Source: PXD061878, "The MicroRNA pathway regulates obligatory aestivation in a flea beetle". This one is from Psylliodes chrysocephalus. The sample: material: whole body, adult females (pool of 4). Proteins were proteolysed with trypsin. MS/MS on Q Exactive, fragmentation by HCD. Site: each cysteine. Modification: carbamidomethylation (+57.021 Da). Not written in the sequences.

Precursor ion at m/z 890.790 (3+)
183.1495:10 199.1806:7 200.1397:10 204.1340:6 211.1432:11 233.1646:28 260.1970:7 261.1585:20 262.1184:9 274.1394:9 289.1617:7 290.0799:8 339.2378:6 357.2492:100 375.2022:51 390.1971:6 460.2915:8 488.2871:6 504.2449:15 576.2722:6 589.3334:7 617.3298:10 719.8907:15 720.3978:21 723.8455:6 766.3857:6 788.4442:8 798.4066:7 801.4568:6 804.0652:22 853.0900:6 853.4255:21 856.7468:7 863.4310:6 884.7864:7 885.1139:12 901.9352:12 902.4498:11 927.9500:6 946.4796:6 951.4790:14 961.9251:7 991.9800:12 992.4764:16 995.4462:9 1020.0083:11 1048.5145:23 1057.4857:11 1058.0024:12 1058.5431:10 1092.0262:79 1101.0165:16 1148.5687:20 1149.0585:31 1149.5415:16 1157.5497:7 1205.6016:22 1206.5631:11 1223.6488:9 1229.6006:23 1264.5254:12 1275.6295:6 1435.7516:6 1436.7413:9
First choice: LFNISGHVNRPCTVEEEMSIPLK
Certainty: 0.90
Alternative assignments: none close
Theoretical neutral mass: 2669.3305 Da
Bond coverage: 16 of 22
Protein's organism: Psylliodes chrysocephalus
Observed mass: 2669.348 Da
Annotation: 183.1495 internal IP-28, 211.1432 internal IP, 233.1646 a2, 260.1970 y2, 261.1585 b2, 262.1184 internal FN, 339.2378 y3-18, 357.2492 y3, 375.2022 b3, 460.2915 a4, 488.2871 b4, 798.4066 b14^2, 804.0652 y21^3, 853.0900 y22^3, 884.7864 precursor-18^3, 885.1139 precursor-17^3, 901.9352 y15^2, 946.4796 y8, 951.4790 y16^2, 991.9800 b17^2, 992.4764 b17^2 isotope, 1020.0083 y17^2, 1048.5145 y18^2, 1057.4857 b18^2, 1092.0262 y19^2, 1101.0165 b19^2, 1148.5687 y20^2, 1149.0585 b20-17^2, 1157.5497 b20^2, 1205.6016 y21^2, 1275.6295 y11